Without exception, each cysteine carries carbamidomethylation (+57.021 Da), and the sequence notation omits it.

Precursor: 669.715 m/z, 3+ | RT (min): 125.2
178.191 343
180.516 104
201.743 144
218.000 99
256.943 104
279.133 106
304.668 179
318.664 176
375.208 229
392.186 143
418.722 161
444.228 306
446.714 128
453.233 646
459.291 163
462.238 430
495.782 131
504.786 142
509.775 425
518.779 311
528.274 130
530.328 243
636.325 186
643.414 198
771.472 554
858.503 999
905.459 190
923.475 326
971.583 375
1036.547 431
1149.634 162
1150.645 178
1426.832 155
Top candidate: DHRQVLSSLLSGALAGALAK
Certainty: confident
Runners-up: none close
Chemical formula: C87H151N27O27
Monoisotopic mass: 2006.1273 Da
Share of listed intensity explained: 74%
Backbone bonds with an ion: 10 of 19
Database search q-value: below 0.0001
Protein match: Mitochondrial coenzyme A transporter SLC25A42 (SLC25A42, Q86VD7)
Position in protein: 29-48
Precursor neutral mass: 2006.123 Da
Order taken from the database: D1-V5, G12-A13, G16-K20
Matched peaks:
318.664 → b5 2+
375.208 → b6 2+
418.722 → b7 2+
453.233 → b8-H2O 2+
459.291 → y5
462.238 → b8 2+
509.775 → b9-H2O 2+
518.779 → b9 2+
530.328 → y6
636.325 → b5
643.414 → y7
771.472 → y9
858.503 → y10
905.459 → b8-H2O
923.475 → b8
971.583 → y11
1036.547 → b9
1149.634 → b10
1150.645 → b10 iso1

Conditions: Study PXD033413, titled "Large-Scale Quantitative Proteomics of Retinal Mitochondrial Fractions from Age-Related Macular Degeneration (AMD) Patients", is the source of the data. The sample was sourced from Homo sapiens. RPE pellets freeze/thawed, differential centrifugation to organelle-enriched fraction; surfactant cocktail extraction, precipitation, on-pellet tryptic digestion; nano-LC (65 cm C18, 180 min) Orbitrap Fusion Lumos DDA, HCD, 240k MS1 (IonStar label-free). Sample conditions: material: retinal pigment epithelium, organelle-enriched fraction; clinical group: no AMD (Minnesota Grading System stage 1). Proteins were digested with trypsin. Instrument | Orbitrap Fusion Lumos.